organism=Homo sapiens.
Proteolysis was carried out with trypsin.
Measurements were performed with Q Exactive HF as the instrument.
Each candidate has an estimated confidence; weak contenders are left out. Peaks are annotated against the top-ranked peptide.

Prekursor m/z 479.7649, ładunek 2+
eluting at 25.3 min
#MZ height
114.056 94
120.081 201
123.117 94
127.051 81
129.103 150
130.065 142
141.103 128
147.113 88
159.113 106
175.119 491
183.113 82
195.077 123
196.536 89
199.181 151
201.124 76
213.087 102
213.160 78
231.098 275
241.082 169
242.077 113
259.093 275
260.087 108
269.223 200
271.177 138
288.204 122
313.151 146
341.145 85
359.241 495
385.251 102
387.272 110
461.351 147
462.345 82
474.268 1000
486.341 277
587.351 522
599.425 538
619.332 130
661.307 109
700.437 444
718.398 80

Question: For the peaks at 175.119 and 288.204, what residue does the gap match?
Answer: The match is leucine or isoleucine (L/I): gap 113.085, residue mass 113.084.

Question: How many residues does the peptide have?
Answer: Peptide length = 8 residues.

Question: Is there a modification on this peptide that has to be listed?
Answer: No.

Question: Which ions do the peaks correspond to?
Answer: 175.119 (y1 +R); 288.204 (y2 +I); 359.241 (y3 +A); 474.268 (y4 +D); 587.351 (y5 +I); 700.437 (y6 +L); 259.093 (b2 +EE); 271.177 (y2-NH3); 241.082 (b2-H2O); 231.098 (a2)

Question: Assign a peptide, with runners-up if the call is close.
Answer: {"EELIDAIR": "90%", "EEIIDAIR": "10%"}

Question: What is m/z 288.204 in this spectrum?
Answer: m/z 288.204 is labelled y2, which refers to the last 2 residues (IR), charge 1+.

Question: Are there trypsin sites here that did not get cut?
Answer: It has none.

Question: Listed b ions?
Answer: b2.